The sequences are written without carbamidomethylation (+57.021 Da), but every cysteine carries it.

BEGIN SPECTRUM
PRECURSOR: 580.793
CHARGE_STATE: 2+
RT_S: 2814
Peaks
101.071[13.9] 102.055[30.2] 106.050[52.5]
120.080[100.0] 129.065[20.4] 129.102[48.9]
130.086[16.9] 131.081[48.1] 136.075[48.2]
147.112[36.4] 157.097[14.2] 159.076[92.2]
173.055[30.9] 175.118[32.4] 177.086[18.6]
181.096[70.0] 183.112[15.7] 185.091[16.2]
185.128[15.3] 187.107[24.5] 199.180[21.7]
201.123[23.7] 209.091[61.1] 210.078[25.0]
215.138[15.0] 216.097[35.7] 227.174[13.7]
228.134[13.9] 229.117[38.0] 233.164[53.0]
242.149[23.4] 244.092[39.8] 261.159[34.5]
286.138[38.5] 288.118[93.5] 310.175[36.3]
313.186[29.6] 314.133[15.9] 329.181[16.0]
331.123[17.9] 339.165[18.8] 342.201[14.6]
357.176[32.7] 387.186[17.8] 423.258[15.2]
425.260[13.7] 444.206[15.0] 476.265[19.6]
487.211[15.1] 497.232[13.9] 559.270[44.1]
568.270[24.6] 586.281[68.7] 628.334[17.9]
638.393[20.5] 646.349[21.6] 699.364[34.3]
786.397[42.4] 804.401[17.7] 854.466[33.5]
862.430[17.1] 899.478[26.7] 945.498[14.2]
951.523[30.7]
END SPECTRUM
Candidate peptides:
- SAEVAGAIIDGAS, almost certain, 99%
Modifications: none | Calculated monoisotopic mass: 1159.5721 Da | Matched intensity: 39% | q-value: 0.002 | Protein match: DELTA-actitoxin-Afr1c (A0A515MEN7) | Residues: 1-13 | Neutral mass: 1159.571 Da
Peak annotations: Imm-E (102.06) | y1 (106.05) | a2 (131.08) | b2 (159.08) | y2 (177.09) | y3-H2O (216.10) | internal VAG (228.13) | internal GAI (242.15) | internal DGA (244.09) | internal IDG (286.14) | b3 (288.12) | internal AGAI (313.19) | y4-H2O (331.12) | internal IID (342.20) | internal EVAG (357.18) | b4 (387.19) | y5-H2O (444.21) | b6-H2O (497.23) | b7-H2O (568.27) | b7 (586.28) | y7-H2O (628.33) | b8 (699.36)

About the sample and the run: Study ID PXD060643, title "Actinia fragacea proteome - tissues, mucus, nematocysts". The sample material stems from Actinia fragacea. Experimental condition: extract: SDT buffer protein extract, trypsin digest. Proteins were subjected to digestion with trypsin. Measured on Q Exactive HF (HCD).